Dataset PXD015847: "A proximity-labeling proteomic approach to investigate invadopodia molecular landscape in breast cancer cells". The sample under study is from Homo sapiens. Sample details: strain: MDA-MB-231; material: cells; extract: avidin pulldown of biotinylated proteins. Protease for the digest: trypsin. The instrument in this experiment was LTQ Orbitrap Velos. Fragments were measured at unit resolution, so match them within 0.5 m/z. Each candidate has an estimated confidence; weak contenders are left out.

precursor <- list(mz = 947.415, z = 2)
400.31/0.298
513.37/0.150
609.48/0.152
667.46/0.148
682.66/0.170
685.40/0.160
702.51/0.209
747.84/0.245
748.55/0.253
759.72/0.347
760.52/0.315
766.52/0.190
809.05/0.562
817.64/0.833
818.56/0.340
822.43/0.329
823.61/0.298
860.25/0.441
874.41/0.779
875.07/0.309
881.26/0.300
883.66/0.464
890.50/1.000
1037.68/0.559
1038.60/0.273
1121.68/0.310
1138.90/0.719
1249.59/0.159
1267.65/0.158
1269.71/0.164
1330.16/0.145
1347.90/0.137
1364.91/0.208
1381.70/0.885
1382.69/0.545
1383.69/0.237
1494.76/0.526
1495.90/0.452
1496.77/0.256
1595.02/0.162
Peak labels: 685.40 (y5) | 822.43 (y6 +H) | 1037.68 (y8 +SQ) | 1267.65 (y10 +ET) | 1381.70 (y11 +N) | 1494.76 (y12 +I) | 747.84 (y12++) | 400.31 (b4) | 513.37 (b5 +I) | 702.51 (b12++) | 817.64 (b14++ +DD) | 667.46 (y5-H2O) | 1249.59 (y10-H2O) | 609.48 (b6-H2O) | 1038.60 (y8 isotope) | 1382.69 (y11 isotope) | 1495.90 (y12 isotope)
Match: DGQVINETSQHH[+57.0215]DDLE
Estimated probability: 0.45
Other candidates: DGQVINETSQHHD[+57.0215]DLE, probability 0.15; DGQVINETSQH[+57.0215]HDDLE, probability 0.05